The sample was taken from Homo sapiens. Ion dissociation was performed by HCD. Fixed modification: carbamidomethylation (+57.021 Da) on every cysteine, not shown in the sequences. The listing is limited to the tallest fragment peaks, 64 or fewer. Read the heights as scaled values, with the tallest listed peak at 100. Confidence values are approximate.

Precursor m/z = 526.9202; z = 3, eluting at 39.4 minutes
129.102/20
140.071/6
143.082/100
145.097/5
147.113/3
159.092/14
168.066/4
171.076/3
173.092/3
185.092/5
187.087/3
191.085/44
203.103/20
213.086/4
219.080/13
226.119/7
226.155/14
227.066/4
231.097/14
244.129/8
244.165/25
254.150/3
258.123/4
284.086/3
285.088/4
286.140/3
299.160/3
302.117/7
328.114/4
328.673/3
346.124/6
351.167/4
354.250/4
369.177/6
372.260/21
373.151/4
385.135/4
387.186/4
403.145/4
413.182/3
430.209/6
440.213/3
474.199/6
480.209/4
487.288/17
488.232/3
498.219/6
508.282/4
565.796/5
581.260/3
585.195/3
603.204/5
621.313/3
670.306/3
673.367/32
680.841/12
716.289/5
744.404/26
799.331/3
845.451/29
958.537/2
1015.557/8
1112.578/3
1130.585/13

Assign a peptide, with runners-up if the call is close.
1) SMTEN[Deamidated]GLTAWDKPK - 99%

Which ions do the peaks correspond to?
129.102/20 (y1-H2O+)
140.071/6 (?)
143.082/100 (?)
145.097/5 (int(TA-CO))
147.113/3 (y1+)
159.092/14 (immonium W)
168.066/4 (?)
171.076/3 (?)
173.092/3 (int(TA))
185.092/5 (?)
187.087/3 (?)
191.085/44 (a2+)
203.103/20 (int(TE-CO))
213.086/4 (int(TE-H2O))
219.080/13 (b2+)
226.119/7 (?)
226.155/14 (y2-H2O+)
227.066/4 (?)
231.097/14 (int(TE))
244.129/8 (int(DK))
244.165/25 (y2+)
254.150/3 (?)
258.123/4 (int(AW))
284.086/3 (?)
285.088/4 (?)
286.140/3 (int(N[Deamidated]GL))
299.160/3 (?)
302.117/7 (b3-H2O+)
328.114/4 (int(TEN[Deamidated]-H2O))
328.673/3 (y5-NH3++)
346.124/6 (int(TEN[Deamidated]))
351.167/4 (?)
354.250/4 (y3-H2O+)
369.177/6 (?)
372.260/21 (y3+)
373.151/4 (int(AWD))
385.135/4 (?)
387.186/4 (int(N[Deamidated]GLT))
403.145/4 (int(TEN[Deamidated]G))
413.182/3 (?)
430.209/6 (int(WDK))
440.213/3 (?)
474.199/6 (int(TAWD))
480.209/4 (?)
487.288/17 (y4+)
488.232/3 (?)
498.219/6 (?)
508.282/4 (y9++)
565.796/5 (y10++)
581.260/3 (?)
585.195/3 (?)
603.204/5 (b6-H2O+)
621.313/3 (y11-H2O++)
670.306/3 (?)
673.367/32 (y5+)
680.841/12 (y12++)
716.289/5 (b7-H2O+)
744.404/26 (y6+)
799.331/3 (?)
845.451/29 (y7+)
958.537/2 (y8+)
1015.557/8 (y9+)
1112.578/3 (y10-H2O+)
1130.585/13 (y10+)

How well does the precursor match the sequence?
The calculated value is m/z 526.9205, and the resulting error is -0.5 ppm.